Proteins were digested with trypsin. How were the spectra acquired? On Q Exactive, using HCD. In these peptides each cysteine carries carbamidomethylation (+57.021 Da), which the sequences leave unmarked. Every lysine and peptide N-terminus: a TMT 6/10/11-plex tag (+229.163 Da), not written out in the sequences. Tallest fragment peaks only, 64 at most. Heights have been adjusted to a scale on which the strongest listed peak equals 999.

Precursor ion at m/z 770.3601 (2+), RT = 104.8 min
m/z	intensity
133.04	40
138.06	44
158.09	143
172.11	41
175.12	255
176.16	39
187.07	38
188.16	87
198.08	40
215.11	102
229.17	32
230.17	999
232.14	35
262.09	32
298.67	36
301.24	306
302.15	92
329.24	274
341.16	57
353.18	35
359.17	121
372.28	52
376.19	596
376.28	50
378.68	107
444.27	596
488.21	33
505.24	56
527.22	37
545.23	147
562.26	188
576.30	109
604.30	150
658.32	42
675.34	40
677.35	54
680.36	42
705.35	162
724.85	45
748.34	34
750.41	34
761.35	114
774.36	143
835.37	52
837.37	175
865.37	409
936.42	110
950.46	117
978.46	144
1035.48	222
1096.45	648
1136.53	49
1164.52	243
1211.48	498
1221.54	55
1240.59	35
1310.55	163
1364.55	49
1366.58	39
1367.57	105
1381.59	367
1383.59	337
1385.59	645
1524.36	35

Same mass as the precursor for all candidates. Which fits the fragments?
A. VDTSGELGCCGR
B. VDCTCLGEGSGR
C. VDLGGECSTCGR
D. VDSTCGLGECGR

Choose B, VDCTCLGEGSGR. Counting the matched b and y ions gives 6 for A, 19 for B, 6 for C and 7 for D.

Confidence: 0.99
Assignments: 133.04 (C(cam) immonium), 158.09 (y1-NH3), 175.12 (y1), 187.07 (int(GE)), 215.11 (y2-NH3), 230.17 (tag ion), 232.14 (y2), 262.09 (int(CT)), 301.24 (a1), 302.15 (y3-NH3), 329.24 (b1), 359.17 (y4-NH3), 376.19 (y4), 444.27 (b2), 488.21 (y5-NH3), 505.24 (y5), 545.23 (y6-NH3), 562.26 (y6), 576.30 (a3), 604.30 (b3), 658.32 (y7-NH3), 675.34 (y7), 677.35 (a4), 705.35 (b4), 761.35 (precursor-H2O++), 835.37 (y8), 837.37 (a5), 865.37 (b5), 936.42 (y9), 950.46 (a6), 978.46 (b6), 1035.48 (b7), 1096.45 (y10), 1136.53 (a8), 1164.52 (b8), 1211.48 (y11), 1221.54 (b9)